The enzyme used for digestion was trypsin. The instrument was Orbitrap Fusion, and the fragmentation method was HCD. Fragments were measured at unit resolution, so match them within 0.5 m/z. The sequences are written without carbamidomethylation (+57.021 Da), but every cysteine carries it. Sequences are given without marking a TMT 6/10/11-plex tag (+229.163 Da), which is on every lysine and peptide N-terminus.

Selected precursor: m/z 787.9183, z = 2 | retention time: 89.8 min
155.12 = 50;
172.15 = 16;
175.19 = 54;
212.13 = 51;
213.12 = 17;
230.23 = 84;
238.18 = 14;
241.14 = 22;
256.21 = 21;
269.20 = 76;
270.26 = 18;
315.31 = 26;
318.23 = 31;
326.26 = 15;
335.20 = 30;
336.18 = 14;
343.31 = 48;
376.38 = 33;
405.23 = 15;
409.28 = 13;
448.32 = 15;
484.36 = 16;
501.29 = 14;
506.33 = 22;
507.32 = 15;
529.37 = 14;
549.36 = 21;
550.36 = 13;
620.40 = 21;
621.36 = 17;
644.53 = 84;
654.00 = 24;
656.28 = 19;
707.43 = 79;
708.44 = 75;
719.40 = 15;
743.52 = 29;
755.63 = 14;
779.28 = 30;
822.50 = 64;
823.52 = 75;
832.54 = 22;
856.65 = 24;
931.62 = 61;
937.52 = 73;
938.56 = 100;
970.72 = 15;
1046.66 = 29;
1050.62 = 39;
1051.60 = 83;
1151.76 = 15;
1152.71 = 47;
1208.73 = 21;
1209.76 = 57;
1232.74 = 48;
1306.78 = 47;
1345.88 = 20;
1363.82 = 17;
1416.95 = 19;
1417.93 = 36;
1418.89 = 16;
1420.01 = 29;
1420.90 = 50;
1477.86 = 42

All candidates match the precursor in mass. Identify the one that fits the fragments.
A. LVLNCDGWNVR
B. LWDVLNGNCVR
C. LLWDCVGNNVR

B, i.e. LWDVLNGNCVR.

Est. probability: 99%
Fragment matches:
y1: 175.19
y2-H2O: 256.21
a1: 315.31
b1: 343.31
b2: 529.37
b3: 644.53
y6: 719.40
b4: 743.52
precursor-H2O++: 779.28
y7: 832.54
b5: 856.65
y8: 931.62
b6: 970.72
y9: 1046.66
y10: 1232.74